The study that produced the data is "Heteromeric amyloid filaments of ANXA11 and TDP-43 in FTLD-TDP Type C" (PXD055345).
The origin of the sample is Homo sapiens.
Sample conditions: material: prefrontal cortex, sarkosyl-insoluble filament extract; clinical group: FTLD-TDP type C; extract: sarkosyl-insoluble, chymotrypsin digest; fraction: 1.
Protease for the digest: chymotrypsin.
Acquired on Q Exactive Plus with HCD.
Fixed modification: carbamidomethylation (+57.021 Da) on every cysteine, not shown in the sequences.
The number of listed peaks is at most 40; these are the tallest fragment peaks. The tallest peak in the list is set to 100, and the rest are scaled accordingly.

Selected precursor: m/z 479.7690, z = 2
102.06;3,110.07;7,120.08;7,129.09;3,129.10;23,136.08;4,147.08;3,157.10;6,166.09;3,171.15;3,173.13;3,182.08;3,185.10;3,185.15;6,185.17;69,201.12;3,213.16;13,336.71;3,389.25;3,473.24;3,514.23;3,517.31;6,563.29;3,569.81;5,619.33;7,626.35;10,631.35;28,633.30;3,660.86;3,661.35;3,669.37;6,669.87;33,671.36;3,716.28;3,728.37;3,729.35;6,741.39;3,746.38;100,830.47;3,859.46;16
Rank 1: VIDNQRTL - 99%
Modified residues: none
Elemental formula: C40H71N13O14
Precursor mass error: -0.9 ppm
Intensity explained: 59%
Bond coverage: 5 of 7
Protein: Rap guanine nucleotide exchange factor 4 (RAPGEF4, Q8WZA2)
Species: Homo sapiens
Order not shown by the fragments: R6-L8
Fragment ions:
102.06;3 none,110.07;7 none,120.08;7 none,129.09;3 none,129.10;23 none,136.08;4 none,147.08;3 none,157.10;6 none,166.09;3 none,171.15;3 none,173.13;3 none,182.08;3 none,185.10;3 none,185.15;6 none,185.17;69 a2,201.12;3 none,213.16;13 b2,336.71;3 none,389.25;3 y3,473.24;3 none,514.23;3 none,517.31;6 y4,563.29;3 none,569.81;5 none,619.33;7 none,626.35;10 none,631.35;28 y5,633.30;3 none,660.86;3 none,661.35;3 none,669.37;6 none,669.87;33 none,671.36;3 none,716.28;3 none,728.37;3 y6-H2O,729.35;6 y6-NH3,741.39;3 none,746.38;100 y6,830.47;3 none,859.46;16 y7